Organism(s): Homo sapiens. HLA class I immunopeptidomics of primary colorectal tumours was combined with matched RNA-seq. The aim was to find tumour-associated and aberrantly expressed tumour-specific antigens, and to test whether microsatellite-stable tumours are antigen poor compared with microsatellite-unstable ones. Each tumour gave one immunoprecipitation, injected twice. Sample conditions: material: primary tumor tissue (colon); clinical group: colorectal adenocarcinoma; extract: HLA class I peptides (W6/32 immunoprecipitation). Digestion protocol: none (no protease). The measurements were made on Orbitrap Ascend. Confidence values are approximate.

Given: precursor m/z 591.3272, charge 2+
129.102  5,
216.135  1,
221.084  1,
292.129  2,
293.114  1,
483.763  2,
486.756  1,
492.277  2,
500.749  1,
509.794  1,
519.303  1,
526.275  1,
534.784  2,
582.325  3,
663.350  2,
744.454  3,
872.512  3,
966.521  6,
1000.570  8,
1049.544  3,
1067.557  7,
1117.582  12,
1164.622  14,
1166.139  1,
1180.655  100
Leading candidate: SKFRPKQQY
Est. probability: 0.99
Monoisotopic mass: 1180.6353 Da
Explained intensity: 18%
Cleavages seen: 5 of 8
From protein: Cap-specific mRNA (nucleoside-2'-O-)-methyltransferase 2 (CMTR2, Q8IYT2)
Neutral mass: 1180.640 Da
Ion assignments:
b8+	1000.570
y7+	966.521
prec-H2O++	582.325
b6+	744.454
b7+	872.512
y5+	663.350
b8-NH3++	492.277
y2-H2O+	292.129
y7++	483.763
b4+	519.303
b2+	216.135
y2-NH3+	293.114